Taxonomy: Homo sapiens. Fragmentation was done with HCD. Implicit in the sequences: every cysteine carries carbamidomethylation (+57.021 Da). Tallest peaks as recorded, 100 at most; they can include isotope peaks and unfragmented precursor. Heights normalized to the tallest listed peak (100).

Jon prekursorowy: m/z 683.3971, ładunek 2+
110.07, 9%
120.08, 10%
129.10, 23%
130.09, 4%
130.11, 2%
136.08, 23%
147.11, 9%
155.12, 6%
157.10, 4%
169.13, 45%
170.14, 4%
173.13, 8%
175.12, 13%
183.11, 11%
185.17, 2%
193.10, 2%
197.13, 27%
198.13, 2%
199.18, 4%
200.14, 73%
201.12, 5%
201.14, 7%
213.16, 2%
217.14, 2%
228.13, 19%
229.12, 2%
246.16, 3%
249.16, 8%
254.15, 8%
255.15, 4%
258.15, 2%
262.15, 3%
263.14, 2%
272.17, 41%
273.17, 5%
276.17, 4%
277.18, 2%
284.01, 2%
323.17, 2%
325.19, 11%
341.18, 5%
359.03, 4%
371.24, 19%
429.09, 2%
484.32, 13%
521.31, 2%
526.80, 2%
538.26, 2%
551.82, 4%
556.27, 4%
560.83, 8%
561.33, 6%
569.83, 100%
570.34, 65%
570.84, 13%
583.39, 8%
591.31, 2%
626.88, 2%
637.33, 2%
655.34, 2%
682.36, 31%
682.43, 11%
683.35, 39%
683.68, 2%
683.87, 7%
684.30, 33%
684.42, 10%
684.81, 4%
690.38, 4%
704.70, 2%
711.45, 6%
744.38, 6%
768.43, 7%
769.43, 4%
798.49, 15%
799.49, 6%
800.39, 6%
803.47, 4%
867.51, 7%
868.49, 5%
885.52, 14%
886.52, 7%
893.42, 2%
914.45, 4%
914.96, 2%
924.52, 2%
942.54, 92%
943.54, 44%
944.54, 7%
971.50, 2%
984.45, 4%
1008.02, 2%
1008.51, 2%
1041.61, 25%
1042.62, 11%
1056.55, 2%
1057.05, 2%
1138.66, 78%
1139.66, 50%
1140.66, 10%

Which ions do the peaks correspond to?
ion	m/z
y1 +R	175.12
y2 +P	272.17
y3 +V	371.24
y4 +L	484.32
y5 +V	583.39
y6 +Q	711.45
y7 +S	798.49
y8 +S	885.52
y9 +G	942.54
y10 +V	1041.61
y10²⁺	521.31
y11 +P	1138.66
y11²⁺	569.83
b2 +NL	228.13
b3 +P	325.19
b7	655.34
y2-NH3	255.15
y8-H2O	867.51
y8-NH3	868.49
y9-H2O	924.52
y11-H2O²⁺	560.83
b7-H2O	637.33
a2	200.14
int(VG-CO)	129.10
int(VG)	157.10
int(PV-CO)	169.13
int(VL-CO)	185.17
int(PV)	197.13
int(VL)	213.16
int(PVG)	254.15
int(PVGS)	341.18
int(PVGSSQ)	556.27
int(VG-CO) iso1	130.11
int(PV-CO) iso1	170.14
int(PV) iso1	198.13
a2 iso1	201.14
y2 iso1	273.17
y11²⁺ iso1	570.34
y11²⁺ iso2	570.84
y7 iso1	799.49
y8 iso1	886.52
y9 iso1	943.54
y9 iso2	944.54
y10 iso1	1042.62
y11 iso1	1139.66
y11 iso2	1140.66

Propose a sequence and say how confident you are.
NLPVGSSQVLVPR
Posterior probability: 0.99

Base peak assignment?
m/z 569.83 is y11²⁺: the last 11 residues (PVGSSQVLVPR), charge 2+.

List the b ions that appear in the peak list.
b2, b3 and b7.

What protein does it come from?
Proteasome activator complex subunit 4 (PSME4, Q14997), residues 288 to 300.

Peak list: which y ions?
y1, y2, y3, y4, y5, y6, y7, y8, y9, y10 and y11.